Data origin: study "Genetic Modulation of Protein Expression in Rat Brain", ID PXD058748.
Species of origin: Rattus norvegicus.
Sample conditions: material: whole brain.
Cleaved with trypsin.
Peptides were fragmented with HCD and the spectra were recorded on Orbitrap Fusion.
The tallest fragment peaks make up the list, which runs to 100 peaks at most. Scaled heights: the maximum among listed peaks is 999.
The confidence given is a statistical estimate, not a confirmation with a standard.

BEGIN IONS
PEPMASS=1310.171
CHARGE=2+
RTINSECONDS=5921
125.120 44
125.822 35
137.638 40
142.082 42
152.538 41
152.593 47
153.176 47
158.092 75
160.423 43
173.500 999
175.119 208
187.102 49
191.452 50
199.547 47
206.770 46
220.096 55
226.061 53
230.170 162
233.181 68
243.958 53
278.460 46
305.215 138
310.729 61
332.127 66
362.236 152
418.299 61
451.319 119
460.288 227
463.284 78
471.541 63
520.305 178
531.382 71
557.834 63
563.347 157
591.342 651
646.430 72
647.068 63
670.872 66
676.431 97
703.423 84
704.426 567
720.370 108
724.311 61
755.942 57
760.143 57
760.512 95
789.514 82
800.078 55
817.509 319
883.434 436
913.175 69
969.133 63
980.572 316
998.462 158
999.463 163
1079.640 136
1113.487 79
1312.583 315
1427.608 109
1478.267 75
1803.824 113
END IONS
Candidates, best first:
1) (tmtpro)-GTGALIYVIDAQDDYMEALTR, probability 99%
PTMs: a TMTpro tag on the N-terminus
Elemental formula: C109[13C]7H184N26[15N]2O38S
Intensity explained: 59%
Backbone bonds with an ion: 16 of 20
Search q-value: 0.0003
Species: Rattus norvegicus
Order not shown by the fragments: A11-Q12, M16-E17, A18-T20
Ion assignments:
158.09	y1-NH3
175.12	y1
305.22	tag ion
332.13	internal MEA
362.24	b1
460.29	y4
463.28	b2
520.31	b3
563.35	a4
591.34	b4
676.43	a5
704.43	b5
720.37	y6
789.51	a6
817.51	b6
883.43	y7
980.57	b7
998.46	y8
999.46	y8 M+1
1079.64	b8
1113.49	y9
1312.58	y11
1427.61	y12